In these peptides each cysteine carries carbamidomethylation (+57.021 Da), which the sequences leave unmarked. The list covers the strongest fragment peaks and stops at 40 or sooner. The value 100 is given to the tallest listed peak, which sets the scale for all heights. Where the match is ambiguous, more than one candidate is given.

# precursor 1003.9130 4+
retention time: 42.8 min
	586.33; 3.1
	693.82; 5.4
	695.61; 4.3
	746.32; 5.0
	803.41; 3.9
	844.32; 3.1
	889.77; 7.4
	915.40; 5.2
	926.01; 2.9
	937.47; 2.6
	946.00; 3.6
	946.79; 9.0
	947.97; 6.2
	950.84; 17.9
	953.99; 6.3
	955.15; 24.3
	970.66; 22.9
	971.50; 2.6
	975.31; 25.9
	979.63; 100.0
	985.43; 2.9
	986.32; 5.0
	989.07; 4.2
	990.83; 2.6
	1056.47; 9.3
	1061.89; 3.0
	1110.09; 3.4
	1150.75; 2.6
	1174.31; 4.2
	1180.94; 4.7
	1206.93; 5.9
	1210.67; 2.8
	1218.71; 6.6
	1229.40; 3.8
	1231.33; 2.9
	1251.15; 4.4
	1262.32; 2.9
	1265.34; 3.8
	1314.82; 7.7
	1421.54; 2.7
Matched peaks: y17++ (946.79) | y19++ (1061.89) | y25++ (1421.54) | b10 (1056.47) | b11++ (586.33) | b17++ (946.00) | precursor-H3PO4++++ (979.63)
Match: LPSSTDKEVVDTLS(+79.97)NGS(+79.97)ETDGDDTPRDISDMTPDSR
Estimated confidence: 40%
Alternatives: LPSSTDKEVVDT(+79.97)LSNGS(+79.97)ETDGDDTPRDISDMTPDSR 10%; LPSSTDKEVVDT(+79.97)LS(+79.97)NGSETDGDDTPRDISDMTPDSR 5%; LPSSTDKEVVDTLS(+79.97)NGSET(+79.97)DGDDTPRDISDMTPDSR 5%

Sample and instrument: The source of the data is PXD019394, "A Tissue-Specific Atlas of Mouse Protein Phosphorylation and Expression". This one is from Mus musculus. The sample: run type: fraction series; material: testis; extract: phosphopeptides, SCX-IMAC enrichment; fraction: 8. The digest was prepared with trypsin. The instrument in this experiment was LTQ Orbitrap; ions were fragmented by CID. Fragment masses are of low resolution, good to about 0.5 m/z.